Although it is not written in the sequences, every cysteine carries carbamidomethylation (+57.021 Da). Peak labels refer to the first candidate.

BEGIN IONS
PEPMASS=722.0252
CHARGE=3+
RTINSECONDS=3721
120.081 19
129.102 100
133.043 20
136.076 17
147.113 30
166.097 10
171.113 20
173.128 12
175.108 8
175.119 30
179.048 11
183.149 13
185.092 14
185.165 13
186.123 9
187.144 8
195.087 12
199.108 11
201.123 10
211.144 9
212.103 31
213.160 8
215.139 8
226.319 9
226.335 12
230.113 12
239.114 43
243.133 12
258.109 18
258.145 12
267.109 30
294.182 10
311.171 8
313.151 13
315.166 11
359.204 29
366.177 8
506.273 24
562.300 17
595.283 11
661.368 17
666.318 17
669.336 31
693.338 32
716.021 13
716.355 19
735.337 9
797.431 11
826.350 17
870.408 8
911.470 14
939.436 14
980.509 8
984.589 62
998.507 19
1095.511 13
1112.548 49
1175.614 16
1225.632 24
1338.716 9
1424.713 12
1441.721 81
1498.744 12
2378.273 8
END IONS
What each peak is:
mz,ion
120.081,imm. F
133.043,imm. C(cam)
136.076,imm. Y
175.119,y1
239.114,b2
315.166,int LNS
359.204,y3
506.273,y4
595.283,b6
666.318,b7
669.336,y5
716.021,precursor-H2O(3+)
716.355,precursor-NH3(3+)
797.431,y6
826.350,b8
911.470,y7
939.436,b9
998.507,y8
1112.548,y9
1225.632,y10
1338.716,y11
1498.744,y12
Candidates: {"HTLDGAACLLNSNKYFPSR": 0.99}
Mods: only the fixed ones; Chemical formula: C94H146N28O29S; Error: +0.3 ppm; Share of listed intensity explained: 37%; Bonds covered: 13 of 18; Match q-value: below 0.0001; Stretches of unproven order: H1-T2, L3-A6, P17-S18

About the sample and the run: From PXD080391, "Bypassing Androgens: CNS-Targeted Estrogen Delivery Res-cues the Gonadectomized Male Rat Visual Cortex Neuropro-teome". The specimen is from Rattus norvegicus. Cleavage enzyme: trypsin. The measurements were made on Orbitrap Exploris 480.